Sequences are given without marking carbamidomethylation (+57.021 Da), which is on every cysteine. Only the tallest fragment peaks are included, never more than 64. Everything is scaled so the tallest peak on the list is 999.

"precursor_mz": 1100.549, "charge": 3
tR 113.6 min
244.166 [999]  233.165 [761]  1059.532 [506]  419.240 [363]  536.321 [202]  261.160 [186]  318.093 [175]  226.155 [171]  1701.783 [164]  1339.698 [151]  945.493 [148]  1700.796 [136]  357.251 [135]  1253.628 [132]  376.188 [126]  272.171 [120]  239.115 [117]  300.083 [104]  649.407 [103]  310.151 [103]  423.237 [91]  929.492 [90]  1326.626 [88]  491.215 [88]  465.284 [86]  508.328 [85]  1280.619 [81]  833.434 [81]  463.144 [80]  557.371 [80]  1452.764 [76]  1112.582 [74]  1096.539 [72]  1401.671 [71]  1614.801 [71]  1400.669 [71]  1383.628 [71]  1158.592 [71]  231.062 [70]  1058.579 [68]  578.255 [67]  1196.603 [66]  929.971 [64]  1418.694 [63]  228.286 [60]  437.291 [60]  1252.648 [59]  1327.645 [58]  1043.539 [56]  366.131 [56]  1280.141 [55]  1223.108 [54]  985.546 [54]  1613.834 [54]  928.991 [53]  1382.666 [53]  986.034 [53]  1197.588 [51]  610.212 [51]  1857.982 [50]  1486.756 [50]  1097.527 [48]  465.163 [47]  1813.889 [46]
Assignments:
| m/z | ion |
|---|---|
| 272.171 | y2 |
| 310.151 | internal THA |
| 376.188 | internal LDF |
| 419.240 | y3 |
| 423.237 | internal ITHA |
| 437.291 | a4 |
| 465.284 | b4 |
| 508.328 | a5 |
| 536.321 | b5 |
| 649.407 | b6 |
| 833.434 | y6 |
| 1043.539 | b20-H2O^2 |
| 1059.532 | y8 |
| 1112.582 | b11 |
| 1196.603 | y9 |
| 1253.628 | y10 |
| 1339.698 | b13 |
| 1382.666 | y24^2 |
| 1383.628 | y11-NH3 |
| 1400.669 | y11 |
| 1401.671 | y11+i |
| 1486.756 | b14 |
| 1700.796 | y14 |
| 1813.889 | y15 |
Interpretation: LITHALGGEGYLNFIGNEFGHPEWLDFPR
P(correct): 0.99
Formula: C155H219N39O42; Monoisotopic mass: 3298.6200 Da; Intensity explained: 37%; Bonds covered: 14 of 28; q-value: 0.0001; Source protein: 1,4-alpha-glucan branching enzyme (A0A8R2GAR6); Residues: 510-538; Taxon: Bombyx mori; Precursor neutral mass: 3298.625 Da; Order not fixed by the main ion series: L1-H4, G7-Y11, L12-N13, G16-E18, P22-E23, W24-D26, P28-R29

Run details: Sample organism: Bombyx mori. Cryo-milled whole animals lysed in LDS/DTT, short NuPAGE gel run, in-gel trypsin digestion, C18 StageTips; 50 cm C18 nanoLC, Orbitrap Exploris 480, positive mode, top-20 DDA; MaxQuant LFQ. The sample: material: whole animal; time: egg, freshly laid (white); stage: egg. Proteins were subjected to digestion with trypsin. How were the spectra acquired? On Orbitrap Exploris 480, using HCD.